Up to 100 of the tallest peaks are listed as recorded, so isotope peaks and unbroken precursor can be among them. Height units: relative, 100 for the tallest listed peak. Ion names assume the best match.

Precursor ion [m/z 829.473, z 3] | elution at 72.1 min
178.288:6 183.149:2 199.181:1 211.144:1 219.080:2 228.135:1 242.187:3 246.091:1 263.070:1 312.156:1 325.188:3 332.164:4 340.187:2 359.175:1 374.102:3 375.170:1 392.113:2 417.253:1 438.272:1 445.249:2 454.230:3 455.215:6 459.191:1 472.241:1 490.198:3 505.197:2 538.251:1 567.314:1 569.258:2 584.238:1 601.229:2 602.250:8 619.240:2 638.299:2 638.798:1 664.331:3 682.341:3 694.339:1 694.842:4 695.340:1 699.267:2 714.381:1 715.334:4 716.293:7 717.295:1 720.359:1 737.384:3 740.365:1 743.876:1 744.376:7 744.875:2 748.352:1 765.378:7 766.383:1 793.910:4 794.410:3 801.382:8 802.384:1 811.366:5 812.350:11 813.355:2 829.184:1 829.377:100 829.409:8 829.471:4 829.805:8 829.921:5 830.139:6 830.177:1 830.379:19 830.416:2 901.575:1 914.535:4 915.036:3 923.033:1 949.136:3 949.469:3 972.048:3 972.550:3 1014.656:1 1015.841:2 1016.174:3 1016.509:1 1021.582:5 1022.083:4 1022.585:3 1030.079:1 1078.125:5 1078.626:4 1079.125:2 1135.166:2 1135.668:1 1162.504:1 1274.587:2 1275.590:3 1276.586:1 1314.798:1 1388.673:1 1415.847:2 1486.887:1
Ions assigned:
- y8, 901.575
- y9, 1014.656
- y13, 1314.798
- y14, 1415.847
- y15, 1486.887
- y18(2+), 914.535
- y19(2+), 972.048
- y20(2+), 1021.582
- y21(2+), 1078.125
- b2, 219.080
- b3, 332.164
- b4, 445.249
- a4, 417.253
- parent(3+), 829.471
- parent(3+)+i, 829.805
- parent(3+)+2i, 830.139
- y18(2+)+i, 915.036
- y19(2+)+i, 972.550
- y20(2+)+i, 1022.083
- y20(2+)+2i, 1022.585
- y21(2+)+i, 1078.626
- y21(2+)+2i, 1079.125
First choice: M(ox)ALIVDPMLATGGSVIATIDLLKK (prob. 90%)
Monoisotopic mass: 2485.3900 Da; Matched intensity: 18%; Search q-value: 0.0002; Protein match: Uracil phosphoribosyltransferase (upp, P0A8F2); Residues: 125-148; Taxon: Escherichia coli; Measured neutral mass: 2485.397 Da; Residues the ladder does not order: M1-A2, P7-L9, G12-V15, A17-K24

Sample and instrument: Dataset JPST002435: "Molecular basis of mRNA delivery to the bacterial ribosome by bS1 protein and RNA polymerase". The analysed material came from Escherichia coli. Recorded for this sample: fraction: peptide SEC fraction 6. Protein cleavage by trypsin. Fragment spectra were generated by HCD and measured on Orbitrap Fusion Lumos.